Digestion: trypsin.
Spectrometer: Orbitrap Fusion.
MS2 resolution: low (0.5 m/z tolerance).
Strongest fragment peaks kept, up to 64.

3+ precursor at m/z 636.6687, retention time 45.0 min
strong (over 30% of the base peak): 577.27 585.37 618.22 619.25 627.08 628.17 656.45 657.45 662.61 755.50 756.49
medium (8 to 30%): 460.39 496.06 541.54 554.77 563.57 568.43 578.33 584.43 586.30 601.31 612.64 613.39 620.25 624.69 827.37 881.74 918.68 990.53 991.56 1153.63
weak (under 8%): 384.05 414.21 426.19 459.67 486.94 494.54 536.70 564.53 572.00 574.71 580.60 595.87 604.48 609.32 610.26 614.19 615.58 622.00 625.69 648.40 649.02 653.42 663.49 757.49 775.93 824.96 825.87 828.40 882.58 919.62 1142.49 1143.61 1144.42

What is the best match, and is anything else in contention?
- FHDIVGSAYYVAPEVLK (99%)

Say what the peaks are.
585.37 y5, 656.45 y6, 755.50 y7, 918.68 y8, 541.54 y9²⁺, 649.02 y12²⁺, 827.37 b8, 414.21 b8²⁺, 990.53 b9, 496.06 b9²⁺, 1153.63 b10, 627.08 b11²⁺, 662.61 b12²⁺, 824.96 b15²⁺, 881.74 b16²⁺, 584.43 a5, 577.27 b10²⁺ or y10²⁺, 586.30 y5 iso1, 657.45 y6 iso1, 828.40 b8 iso1, 919.62 y8 iso1, 991.56 b9 iso1

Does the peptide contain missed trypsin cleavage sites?
No site was missed.

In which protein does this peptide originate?
Calcium-dependent protein kinase 16 (CPK16, Q7XJR9), residues 268 to 284; the same sequence is also encoded elsewhere (other genes: 6).

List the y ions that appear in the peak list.
y5, y6, y7, y8, y9 and y12.